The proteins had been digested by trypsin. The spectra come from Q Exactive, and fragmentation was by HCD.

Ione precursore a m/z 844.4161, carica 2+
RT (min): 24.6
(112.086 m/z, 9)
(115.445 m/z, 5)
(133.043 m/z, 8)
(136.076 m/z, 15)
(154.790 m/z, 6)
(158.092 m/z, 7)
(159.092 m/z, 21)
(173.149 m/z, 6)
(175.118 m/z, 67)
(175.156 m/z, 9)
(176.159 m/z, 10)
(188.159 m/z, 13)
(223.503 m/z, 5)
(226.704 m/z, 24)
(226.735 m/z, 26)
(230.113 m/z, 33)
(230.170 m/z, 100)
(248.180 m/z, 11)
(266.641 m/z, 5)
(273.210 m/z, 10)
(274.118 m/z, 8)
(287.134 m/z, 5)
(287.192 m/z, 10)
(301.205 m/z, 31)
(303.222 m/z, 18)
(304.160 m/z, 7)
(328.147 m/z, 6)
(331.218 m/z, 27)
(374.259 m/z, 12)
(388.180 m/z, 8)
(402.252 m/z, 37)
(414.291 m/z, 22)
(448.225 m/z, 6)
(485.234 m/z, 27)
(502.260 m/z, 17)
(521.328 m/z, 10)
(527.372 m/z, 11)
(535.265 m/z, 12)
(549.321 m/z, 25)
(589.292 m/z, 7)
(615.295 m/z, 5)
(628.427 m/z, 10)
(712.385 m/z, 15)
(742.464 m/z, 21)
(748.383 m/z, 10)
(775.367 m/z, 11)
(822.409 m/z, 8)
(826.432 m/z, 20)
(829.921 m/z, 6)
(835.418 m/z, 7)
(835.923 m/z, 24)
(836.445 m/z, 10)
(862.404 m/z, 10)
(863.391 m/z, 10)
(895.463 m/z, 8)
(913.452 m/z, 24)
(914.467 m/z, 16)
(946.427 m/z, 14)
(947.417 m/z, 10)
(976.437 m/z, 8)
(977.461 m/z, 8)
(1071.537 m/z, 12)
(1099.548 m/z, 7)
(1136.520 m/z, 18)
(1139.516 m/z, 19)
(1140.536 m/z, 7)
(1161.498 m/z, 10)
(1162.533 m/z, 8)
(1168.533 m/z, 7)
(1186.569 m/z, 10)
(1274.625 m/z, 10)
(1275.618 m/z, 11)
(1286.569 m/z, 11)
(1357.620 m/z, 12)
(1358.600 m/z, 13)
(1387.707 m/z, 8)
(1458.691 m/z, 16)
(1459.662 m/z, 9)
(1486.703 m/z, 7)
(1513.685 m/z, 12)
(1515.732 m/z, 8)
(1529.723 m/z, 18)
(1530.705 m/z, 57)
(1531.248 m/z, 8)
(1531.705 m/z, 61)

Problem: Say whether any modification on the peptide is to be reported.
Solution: Yes. What should be reported: a TMT 6/10/11-plex tag on the N-terminus.

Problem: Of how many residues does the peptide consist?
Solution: 12 residues.

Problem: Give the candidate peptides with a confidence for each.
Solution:
1) [TMT6plex]-TAFYNSWSPTER - secure

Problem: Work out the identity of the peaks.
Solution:
112.09  imm R-NH3
136.08  imm Y
158.09  y1-NH3
159.09  imm W
175.12  y1
230.17  tag ion
287.13  y2-NH3
303.22  a1
304.16  y2
328.15  int(PTE)
331.22  b1
374.26  a2
388.18  y6^2+
402.25  b2
485.23  y4-NH3
502.26  y4
521.33  a3
549.32  b3
589.29  y5
712.39  b4
775.37  y6
826.43  b5
835.42  parent-H2O^2+
862.40  y7
895.46  b6-H2O
913.45  b6
914.47  b6 iso1
976.44  y8
1071.54  a7
1099.55  b7
1139.52  y9
1140.54  y9 iso1
1168.53  b8-H2O
1186.57  b8
1286.57  y10
1357.62  y11
1358.60  y11 iso1
1513.69  b11

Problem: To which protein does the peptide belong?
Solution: (thale cress) hypothetical protein (AT9943_LOCUS14584, A0A7G2F0P1), residues 384 to 395 (other genes whose proteins hold it: 4).

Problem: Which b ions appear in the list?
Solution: b1, b2, b3, b4, b5, b6, b7, b8 and b11.